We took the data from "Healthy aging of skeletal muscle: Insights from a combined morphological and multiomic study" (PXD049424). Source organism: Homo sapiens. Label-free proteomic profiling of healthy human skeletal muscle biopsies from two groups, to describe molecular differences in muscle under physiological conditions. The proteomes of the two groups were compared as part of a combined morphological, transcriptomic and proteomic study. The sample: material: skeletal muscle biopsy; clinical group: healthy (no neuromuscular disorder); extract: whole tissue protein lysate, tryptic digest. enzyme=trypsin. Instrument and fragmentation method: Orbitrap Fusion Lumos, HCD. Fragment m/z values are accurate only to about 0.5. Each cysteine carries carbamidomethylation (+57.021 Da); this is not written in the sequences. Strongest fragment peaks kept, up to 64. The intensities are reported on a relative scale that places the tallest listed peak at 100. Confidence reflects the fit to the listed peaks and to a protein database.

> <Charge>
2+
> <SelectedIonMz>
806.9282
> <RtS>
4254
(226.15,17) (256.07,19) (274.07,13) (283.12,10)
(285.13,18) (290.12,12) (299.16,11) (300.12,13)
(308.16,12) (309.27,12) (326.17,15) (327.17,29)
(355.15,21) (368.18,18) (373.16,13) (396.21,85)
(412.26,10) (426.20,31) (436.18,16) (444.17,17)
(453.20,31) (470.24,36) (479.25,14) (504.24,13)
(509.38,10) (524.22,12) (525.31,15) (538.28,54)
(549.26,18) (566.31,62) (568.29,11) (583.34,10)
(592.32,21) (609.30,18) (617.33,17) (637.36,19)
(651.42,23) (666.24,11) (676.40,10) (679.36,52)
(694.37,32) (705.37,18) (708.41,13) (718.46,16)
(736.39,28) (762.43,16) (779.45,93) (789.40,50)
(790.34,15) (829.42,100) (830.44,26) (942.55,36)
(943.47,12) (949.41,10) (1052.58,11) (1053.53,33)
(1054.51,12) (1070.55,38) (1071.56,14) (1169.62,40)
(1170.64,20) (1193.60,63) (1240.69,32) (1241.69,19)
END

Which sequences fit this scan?
EGSVAVQIPDLLEDK, secure, 99%

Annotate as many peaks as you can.
m/z 829.42: y7
m/z 1169.62: y10
m/z 1070.55: y9
m/z 942.55: y8
m/z 1240.69: y11
m/z 426.20: b5-18
m/z 830.44: y7+i
m/z 355.15: b4-18
m/z 1170.64: y10+i
m/z 256.07: b3-18
m/z 1241.69: y11+i
m/z 617.33: y5
m/z 444.17: b5
m/z 525.31: b6-18
m/z 1071.56: y9+i
m/z 274.07: b3
m/z 373.16: b4
m/z 504.24: y4
m/z 943.47: y8+i
m/z 1052.58: y9-18

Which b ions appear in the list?
b3, b4 and b5.

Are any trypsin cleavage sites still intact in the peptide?
No, none.